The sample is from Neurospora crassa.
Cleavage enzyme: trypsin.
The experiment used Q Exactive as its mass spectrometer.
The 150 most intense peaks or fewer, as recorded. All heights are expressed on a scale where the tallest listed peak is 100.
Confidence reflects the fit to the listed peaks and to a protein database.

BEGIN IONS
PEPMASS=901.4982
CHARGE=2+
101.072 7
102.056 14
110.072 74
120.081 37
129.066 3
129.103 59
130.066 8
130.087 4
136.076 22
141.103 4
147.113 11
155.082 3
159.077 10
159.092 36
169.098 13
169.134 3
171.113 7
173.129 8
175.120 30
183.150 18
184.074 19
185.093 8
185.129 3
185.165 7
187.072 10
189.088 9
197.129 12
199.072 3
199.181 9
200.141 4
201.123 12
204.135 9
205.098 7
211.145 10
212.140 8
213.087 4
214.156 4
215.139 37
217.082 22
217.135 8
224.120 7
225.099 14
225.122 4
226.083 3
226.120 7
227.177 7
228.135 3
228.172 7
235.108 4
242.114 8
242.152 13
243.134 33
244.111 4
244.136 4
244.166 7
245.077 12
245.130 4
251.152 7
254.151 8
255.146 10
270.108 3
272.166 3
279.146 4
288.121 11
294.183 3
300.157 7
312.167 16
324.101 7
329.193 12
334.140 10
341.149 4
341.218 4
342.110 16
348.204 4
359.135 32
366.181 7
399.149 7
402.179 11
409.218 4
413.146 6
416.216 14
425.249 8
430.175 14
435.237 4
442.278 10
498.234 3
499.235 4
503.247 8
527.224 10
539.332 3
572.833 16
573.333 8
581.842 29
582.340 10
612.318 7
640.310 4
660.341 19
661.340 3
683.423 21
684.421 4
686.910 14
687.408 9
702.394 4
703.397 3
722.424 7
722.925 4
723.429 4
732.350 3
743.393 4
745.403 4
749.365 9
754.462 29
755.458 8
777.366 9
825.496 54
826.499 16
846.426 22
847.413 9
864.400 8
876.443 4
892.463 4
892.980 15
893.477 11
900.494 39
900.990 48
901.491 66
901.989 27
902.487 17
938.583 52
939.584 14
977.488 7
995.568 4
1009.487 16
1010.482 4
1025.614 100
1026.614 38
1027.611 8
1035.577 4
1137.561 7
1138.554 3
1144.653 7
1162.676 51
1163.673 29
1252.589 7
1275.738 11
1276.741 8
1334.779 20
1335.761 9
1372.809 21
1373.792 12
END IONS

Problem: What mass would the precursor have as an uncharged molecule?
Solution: Taking the proton mass 1.00728 off the m/z and then multiplying by 2 gives 1800.982 Da.

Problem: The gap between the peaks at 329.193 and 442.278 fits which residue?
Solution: The step is 113.085; leucine or isoleucine (L/I) has residue mass 113.084 and matches it.

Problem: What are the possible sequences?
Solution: WGDAPIHSLAAGALLGPR [90%]

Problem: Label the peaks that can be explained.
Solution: 101.07 internal AG-CO, 110.07 imm H, 129.07 internal AG, 141.10 internal AP-CO, 155.08 internal GP, 159.08 internal DA-CO, 159.09 imm W, 169.10 internal AP, 171.11 internal LG, 173.13 internal SL-CO, 175.12 y1, 183.15 internal PI-CO, 185.13 internal LA, 187.07 internal DA, 199.18 internal LL-CO, 201.12 internal SL, 211.15 internal PI, 225.10 internal HS, 227.18 internal LL, 242.15 internal GAL, 244.11 b2, 251.15 internal IH, 255.15 y2-NH3, 312.17 y3-NH3, 329.19 y3, 341.15 internal GDAP, 348.20 internal PIH, 359.14 b3, 402.18 a4, 409.22 internal HSLA, 425.25 y4-NH3, 430.18 b4, 435.24 internal PIHS, 442.28 y4, 499.24 a5, 527.22 b5, 572.83 y12-H2O++, 573.33 y12-H2O++ 13C, 581.84 y12++, 582.34 y12++ 13C, 612.32 a6, 640.31 b6, 683.42 y7, 684.42 y7 13C, 686.91 y14++, 687.41 y14++ 13C, 722.42 y15++, 722.93 y15++ 13C, 723.43 y15++ 13C2, 754.46 y8, 777.37 b7, 825.50 y9, 826.50 y9 13C, 864.40 b8, 892.98 prec-NH3++, 893.48 prec-NH3++ 13C, 901.49 prec++, 901.99 prec++ 13C, 902.49 prec++ 13C2, 938.58 y10, 939.58 y10 13C, 977.49 b9, 1025.61 y11, 1026.61 y11 13C, 1027.61 y11 13C2, 1144.65 y12-H2O, 1162.68 y12, 1163.67 y12 13C, 1275.74 y13, 1276.74 y13 13C, 1372.81 y14

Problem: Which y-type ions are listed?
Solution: y1, y3, y4, y7, y8, y9, y10, y11, y12, y13, y14 and y15.

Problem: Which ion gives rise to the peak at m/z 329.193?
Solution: m/z 329.193 is labelled y3, which refers to the last 3 residues (GPR), charge 1+.

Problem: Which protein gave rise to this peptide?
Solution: Alpha-1,2-mannosyltransferase Kre5 (NCU05680, Q7SAY4), residues 391 to 408.

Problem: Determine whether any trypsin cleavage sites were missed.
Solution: None were missed.